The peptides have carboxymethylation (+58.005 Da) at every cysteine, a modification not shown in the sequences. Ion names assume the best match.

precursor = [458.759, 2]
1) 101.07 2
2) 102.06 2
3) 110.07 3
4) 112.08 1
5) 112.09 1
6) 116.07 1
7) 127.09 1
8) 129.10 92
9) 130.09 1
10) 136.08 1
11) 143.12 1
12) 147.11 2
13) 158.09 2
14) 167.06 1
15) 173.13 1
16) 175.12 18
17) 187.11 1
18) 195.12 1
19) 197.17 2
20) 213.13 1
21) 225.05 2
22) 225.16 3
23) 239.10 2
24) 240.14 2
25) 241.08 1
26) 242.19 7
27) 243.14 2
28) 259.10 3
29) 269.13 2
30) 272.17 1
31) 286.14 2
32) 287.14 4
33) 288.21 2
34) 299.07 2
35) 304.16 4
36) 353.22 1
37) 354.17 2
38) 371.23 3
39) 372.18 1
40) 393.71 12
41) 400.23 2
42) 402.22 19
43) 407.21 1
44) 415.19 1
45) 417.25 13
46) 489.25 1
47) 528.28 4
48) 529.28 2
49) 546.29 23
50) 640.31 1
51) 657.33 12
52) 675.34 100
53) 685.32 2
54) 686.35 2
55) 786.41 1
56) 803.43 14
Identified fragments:
- y1, 175.12
- y2, 304.16
- y3, 417.25
- y4, 546.29
- y5, 675.34
- y6, 803.43
- y6++, 402.22
- b2, 242.19
- b3, 371.23
- y1-NH3, 158.09
- y2-NH3, 287.14
- y3-NH3, 400.23
- y4-H2O, 528.28
- y5-H2O, 657.33
- y6-NH3, 786.41
- y6-NH3++, 393.71
- b2-NH3, 225.16
- b3-H2O, 353.22
- int. EE-H2O, 241.08
- int. EI, 243.14
- int. EE, 259.10
- int. EEI-H2O, 354.17
- int. EEI, 372.18
- immonium E, 102.06
- immonium R-NH3, 112.09
ID: LKEEIER (confidence 0.90)
Elemental formula: C39H69N11O14
Explained intensity: 65%
Bonds covered: 6 of 6
Order not shown by the fragments: none

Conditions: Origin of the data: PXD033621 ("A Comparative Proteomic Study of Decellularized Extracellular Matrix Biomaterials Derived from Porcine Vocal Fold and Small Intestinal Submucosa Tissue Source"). Source organism: Sus scrofa. Digestion enzyme: trypsin. The measurements were made on Orbitrap Fusion.